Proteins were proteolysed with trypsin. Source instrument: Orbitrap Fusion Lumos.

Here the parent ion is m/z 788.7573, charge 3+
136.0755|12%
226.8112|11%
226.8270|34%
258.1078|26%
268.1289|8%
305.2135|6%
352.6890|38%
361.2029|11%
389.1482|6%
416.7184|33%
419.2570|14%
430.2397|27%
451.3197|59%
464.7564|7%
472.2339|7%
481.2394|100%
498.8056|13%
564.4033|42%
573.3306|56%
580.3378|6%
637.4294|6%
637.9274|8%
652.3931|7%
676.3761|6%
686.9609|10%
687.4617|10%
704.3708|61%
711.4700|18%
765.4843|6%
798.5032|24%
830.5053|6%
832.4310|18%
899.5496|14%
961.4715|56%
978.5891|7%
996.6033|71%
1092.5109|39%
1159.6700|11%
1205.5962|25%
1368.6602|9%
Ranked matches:
1. (+304.21)-GGPGMQEMLYPTSFLK(+304.21) (0.99)
Matched intensity: 65%; Cleavages seen: 13 of 15; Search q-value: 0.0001; Observed mass: 2363.250 Da
Peak annotations:
451.3197,y1+
564.4033,y2+
711.4700,y3+
798.5032,y4+
899.5496,y5+
996.6033,y6+
498.8056,y6++
1159.6700,y7+
580.3378,y7++
419.2570,b2+
573.3306,b4+
704.3708,b5+
832.4310,b6+
961.4715,b7+
1092.5109,b8+
1205.5962,b9+
1368.6602,b10+
978.5891,y6-H2O+
676.3761,a5+
258.1078,int QE
389.1482,int MQE
136.0755,imm(Y)
305.2135,cleaved tag